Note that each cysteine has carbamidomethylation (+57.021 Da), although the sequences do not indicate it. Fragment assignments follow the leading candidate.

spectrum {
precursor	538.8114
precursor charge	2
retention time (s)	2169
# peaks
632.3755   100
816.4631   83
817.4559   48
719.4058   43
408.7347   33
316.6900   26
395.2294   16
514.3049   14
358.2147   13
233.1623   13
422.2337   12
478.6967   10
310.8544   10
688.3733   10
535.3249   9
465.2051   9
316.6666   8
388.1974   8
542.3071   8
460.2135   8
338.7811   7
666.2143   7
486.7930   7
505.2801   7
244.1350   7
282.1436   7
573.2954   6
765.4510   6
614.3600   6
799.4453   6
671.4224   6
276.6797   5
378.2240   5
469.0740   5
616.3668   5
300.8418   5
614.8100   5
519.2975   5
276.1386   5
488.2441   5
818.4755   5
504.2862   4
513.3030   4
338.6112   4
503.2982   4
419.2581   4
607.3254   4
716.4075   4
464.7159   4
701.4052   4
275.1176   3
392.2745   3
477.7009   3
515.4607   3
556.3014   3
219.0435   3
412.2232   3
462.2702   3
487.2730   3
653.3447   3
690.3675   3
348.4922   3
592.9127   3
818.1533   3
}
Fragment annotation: {"y3": 422.2337, "y4": 535.3249, "y5": 632.3755, "y5++": 316.6900, "y6": 719.4058, "y7": 816.4631, "y7++": 408.7347, "b3": 358.2147, "b5": 542.3071, "y6-H2O": 701.4052, "y7-NH3": 799.4453, "a2": 233.1623, "a5": 514.3049, "PSP internal": 282.1436, "LPSP internal": 395.2294}
Potential peptides:
* FLPSPLFQK | 0.99
Modifications: none; Precursor mass error: +1.5 ppm; Intensity explained: 56%; Backbone bonds with an ion: 5 of 8; Source protein: glutathione transferase (JEQ12_000645, A0A836ALT6); Position in protein: 203-211; Taxon: Ovis aries; Precursor neutral mass: 1075.608 Da

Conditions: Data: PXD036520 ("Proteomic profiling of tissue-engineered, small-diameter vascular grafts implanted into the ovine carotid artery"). organism=Ovis aries. Proteins were cut into peptides with trypsin. Data were collected on timsTOF Pro.